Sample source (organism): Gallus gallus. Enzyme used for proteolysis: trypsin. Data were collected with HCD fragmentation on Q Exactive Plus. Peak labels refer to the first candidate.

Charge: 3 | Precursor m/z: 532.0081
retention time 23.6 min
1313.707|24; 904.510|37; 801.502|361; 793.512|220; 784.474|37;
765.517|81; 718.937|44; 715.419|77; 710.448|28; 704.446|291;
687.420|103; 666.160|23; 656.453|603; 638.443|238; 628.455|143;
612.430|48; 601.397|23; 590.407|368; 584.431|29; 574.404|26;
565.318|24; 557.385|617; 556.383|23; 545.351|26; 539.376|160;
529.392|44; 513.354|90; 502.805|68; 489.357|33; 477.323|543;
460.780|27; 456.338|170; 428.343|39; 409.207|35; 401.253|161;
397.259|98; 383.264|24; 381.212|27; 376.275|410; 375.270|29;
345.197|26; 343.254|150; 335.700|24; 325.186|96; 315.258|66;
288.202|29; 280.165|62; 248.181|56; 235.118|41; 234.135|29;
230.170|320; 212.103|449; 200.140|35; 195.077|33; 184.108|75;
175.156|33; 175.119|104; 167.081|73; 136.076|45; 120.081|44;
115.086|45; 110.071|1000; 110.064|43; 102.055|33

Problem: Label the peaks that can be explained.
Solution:
* 376.275 = y1
* 477.323 = y2
* 590.407 = y3
* 704.446 = y4
* 801.502 = y5
* 401.253 = y5++
* 343.254 = b1
* 456.338 = b2
* 557.385 = b3
* 656.453 = b4
* 793.512 = b5
* 397.259 = b5++
* 502.805 = b7++
* 687.420 = y4-NH3
* 784.474 = y5-NH3
* 460.780 = y6-H2O++
* 539.376 = b3-H2O
* 638.443 = b4-H2O
* 315.258 = a1
* 428.343 = a2
* 529.392 = a3
* 628.455 = a4
* 765.517 = a5
* 184.108 = PN-CO internal
* 212.103 = PN internal
* 235.118 = HP internal
* 325.186 = PNL internal
* 110.071 = imm H
* 230.170 = tag ion

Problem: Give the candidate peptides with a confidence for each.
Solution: [+229.1629]-LLTVHPNLTK[+229.1629]
ID confidence: 99%
Not ruled out: none close

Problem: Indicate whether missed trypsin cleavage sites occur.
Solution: None.

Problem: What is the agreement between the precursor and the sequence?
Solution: Computed m/z 532.0079, giving +0.3 ppm error.